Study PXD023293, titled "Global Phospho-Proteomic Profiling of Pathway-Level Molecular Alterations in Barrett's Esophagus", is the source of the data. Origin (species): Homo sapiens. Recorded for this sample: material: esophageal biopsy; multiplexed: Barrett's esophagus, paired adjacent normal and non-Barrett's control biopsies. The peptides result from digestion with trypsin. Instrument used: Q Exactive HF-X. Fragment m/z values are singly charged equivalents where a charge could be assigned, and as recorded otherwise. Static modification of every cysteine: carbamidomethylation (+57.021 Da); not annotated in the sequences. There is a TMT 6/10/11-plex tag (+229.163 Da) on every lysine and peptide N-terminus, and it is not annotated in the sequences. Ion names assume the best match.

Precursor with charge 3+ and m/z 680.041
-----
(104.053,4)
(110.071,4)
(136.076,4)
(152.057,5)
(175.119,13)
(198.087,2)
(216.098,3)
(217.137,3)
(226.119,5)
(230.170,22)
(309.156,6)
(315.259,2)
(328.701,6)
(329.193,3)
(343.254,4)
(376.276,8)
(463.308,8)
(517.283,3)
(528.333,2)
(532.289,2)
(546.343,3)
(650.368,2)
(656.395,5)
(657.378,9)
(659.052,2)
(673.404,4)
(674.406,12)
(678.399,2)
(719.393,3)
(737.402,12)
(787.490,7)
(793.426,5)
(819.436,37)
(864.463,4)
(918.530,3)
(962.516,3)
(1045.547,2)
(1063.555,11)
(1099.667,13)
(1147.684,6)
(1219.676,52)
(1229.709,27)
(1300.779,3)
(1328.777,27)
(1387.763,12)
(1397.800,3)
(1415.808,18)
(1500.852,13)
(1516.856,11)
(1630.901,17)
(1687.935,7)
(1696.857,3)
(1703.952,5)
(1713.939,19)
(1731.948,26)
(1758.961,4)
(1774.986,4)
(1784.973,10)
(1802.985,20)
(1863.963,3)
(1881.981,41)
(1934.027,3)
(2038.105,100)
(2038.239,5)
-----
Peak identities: 175.119 -> y(1) +R; 819.436 -> y(7); 343.254 -> b(1) +L; 1219.676 -> b(7); 1387.763 -> b(9) +PA; 1500.852 -> b(10) +I; 315.259 -> a(1); 2038.105 -> precursor; 104.053 -> M immonium; 136.076 -> Y immonium; 230.170 -> intact tag
Potential peptides:
* LSMKEGDPAIYAER | 90%
Calculated mass: 2037.0971 Da
Matched intensity: 38%
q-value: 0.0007
Protein: Testin (TES, Q9UGI8)
Measured neutral mass: 2037.101 Da